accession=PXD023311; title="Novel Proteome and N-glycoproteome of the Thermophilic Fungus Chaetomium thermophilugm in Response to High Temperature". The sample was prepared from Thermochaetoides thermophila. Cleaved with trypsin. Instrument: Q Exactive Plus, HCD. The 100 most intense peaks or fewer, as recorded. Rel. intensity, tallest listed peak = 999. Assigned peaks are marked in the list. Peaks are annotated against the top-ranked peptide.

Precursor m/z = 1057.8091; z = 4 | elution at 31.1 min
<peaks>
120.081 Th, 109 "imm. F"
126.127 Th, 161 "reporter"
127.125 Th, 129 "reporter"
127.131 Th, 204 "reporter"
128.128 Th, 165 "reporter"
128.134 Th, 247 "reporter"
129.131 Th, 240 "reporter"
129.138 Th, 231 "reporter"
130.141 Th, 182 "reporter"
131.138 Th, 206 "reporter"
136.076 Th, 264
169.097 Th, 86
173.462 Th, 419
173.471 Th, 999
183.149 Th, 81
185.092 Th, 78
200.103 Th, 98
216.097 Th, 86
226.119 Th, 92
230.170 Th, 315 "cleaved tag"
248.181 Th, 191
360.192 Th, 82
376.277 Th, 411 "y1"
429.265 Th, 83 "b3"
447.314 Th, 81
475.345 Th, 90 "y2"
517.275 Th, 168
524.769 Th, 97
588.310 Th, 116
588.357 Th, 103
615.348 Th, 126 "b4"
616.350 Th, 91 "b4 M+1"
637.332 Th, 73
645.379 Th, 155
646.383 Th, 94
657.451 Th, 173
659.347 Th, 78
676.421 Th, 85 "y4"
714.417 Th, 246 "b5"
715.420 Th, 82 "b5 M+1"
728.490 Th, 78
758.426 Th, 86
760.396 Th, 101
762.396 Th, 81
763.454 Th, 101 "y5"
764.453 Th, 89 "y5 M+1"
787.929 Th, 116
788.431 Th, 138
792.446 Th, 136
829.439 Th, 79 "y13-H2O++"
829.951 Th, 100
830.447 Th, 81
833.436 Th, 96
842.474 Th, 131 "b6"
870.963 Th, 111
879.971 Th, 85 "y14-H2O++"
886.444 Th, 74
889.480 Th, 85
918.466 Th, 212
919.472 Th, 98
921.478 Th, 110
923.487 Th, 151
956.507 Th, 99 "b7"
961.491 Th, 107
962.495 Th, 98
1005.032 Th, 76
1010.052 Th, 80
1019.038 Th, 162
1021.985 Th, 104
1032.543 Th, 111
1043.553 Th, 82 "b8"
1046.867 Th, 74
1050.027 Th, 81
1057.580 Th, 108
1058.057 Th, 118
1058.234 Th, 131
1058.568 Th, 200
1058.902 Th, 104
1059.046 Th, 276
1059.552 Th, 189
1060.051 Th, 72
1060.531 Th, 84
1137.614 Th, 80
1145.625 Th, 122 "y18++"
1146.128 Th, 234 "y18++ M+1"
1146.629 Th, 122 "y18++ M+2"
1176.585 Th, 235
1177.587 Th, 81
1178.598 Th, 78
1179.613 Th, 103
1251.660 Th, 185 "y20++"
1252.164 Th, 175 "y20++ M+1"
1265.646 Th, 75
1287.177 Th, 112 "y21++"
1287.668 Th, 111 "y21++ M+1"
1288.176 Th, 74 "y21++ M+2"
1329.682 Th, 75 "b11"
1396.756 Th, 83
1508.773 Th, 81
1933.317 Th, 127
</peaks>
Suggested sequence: [+229.1629]-AGAWVQNSQTGVQVAPDLRPFTQLQQENTASSNVK[+229.1629]
Estimated confidence: secure
Other contenders: none
Formula: C178[13C]8H297N51[15N]2O59
Precursor error: -0.1 ppm
Explained intensity: 38%
Species: Chaetomium thermophilum